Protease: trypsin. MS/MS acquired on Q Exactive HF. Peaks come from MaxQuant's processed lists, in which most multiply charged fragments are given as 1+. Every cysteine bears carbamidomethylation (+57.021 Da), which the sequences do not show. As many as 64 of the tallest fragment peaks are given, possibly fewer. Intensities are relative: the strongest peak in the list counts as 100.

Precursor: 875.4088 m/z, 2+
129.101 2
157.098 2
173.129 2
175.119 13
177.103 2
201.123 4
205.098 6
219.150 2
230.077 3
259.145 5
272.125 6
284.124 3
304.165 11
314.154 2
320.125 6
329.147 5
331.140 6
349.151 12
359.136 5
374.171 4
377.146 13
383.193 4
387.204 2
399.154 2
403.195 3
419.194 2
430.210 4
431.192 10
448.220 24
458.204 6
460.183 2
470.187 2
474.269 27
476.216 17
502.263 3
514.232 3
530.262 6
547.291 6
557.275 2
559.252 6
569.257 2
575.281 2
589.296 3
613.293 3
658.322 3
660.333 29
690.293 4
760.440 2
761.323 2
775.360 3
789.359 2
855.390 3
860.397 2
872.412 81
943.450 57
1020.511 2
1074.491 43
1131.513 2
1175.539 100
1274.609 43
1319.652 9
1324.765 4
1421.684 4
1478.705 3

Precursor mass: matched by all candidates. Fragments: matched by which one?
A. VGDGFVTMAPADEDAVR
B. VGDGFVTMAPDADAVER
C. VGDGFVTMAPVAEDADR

(B)
Matches (b and y ions) = 15 for A, 18 for B and 14 for C.

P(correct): 99%
Assigned peaks: 175.119 -> y1, 304.165 -> y2, 474.269 -> y4, 589.296 -> y5, 660.333 -> y6, 775.360 -> y7, 872.412 -> y8, 943.450 -> y9, 1074.491 -> y10, 1175.539 -> y11, 1274.609 -> y12, 1421.684 -> y13, 1478.705 -> y14, 157.098 -> b2, 272.125 -> b3, 329.147 -> b4, 476.216 -> b5, 575.281 -> b6, 855.390 -> y8-NH3, 458.204 -> b5-H2O, 557.275 -> b6-H2O, 658.322 -> b7-H2O, 789.359 -> b8-H2O, 860.397 -> b9-H2O, 129.101 -> a2, 448.220 -> a5, 547.291 -> a6, 173.129 -> internal VT-CO, 177.103 -> internal GF-CO, 201.123 -> internal VT, 205.098 -> internal GF, 230.077 -> internal GDG, 284.124 -> internal APD, 320.125 -> internal DGF, 377.146 -> internal GDGF, 399.154 -> internal PDAD, 419.194 -> internal DGFV, 470.187 -> internal PDADA, 569.257 -> internal PDADAV